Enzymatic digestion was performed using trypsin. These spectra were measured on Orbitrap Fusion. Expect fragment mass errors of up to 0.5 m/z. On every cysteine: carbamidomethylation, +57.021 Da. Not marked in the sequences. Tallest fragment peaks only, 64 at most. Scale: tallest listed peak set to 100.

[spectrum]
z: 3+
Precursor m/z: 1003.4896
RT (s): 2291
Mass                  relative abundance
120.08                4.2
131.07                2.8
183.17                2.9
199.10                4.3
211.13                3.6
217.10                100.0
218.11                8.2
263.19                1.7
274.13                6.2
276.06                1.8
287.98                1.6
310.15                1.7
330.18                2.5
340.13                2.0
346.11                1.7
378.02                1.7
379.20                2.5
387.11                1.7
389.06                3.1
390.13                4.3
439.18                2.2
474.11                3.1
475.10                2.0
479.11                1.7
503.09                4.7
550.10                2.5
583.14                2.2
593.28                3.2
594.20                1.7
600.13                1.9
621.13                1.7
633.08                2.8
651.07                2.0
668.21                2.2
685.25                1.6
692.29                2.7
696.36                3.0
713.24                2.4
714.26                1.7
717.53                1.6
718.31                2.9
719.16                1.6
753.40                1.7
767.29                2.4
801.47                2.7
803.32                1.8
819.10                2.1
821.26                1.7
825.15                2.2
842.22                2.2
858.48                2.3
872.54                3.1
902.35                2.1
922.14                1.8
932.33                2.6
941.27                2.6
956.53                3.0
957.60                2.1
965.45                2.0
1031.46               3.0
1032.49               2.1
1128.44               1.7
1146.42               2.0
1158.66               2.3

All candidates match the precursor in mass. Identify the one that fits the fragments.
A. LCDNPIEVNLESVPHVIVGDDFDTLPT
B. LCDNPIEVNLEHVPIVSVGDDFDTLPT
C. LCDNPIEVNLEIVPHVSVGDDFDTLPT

Best fit: B
Series b and y, matched ions: 12 for A, 16 for B and 14 for C.

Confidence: 0.99
Annotated peaks: y2+ (217.10) | b2+ (274.13) | b4+ (503.09) | y2-H2O+ (199.10) | b15++ (872.54) | b3+ (389.06) | b17-H2O++ (956.53) | b6-NH3+ (696.36) | b8+ (941.27) | y3+ (330.18) | b6+ (713.24) | b13++ (767.29) | b21++ (1158.66) | b5-NH3+ (583.14) | b7+ (842.22)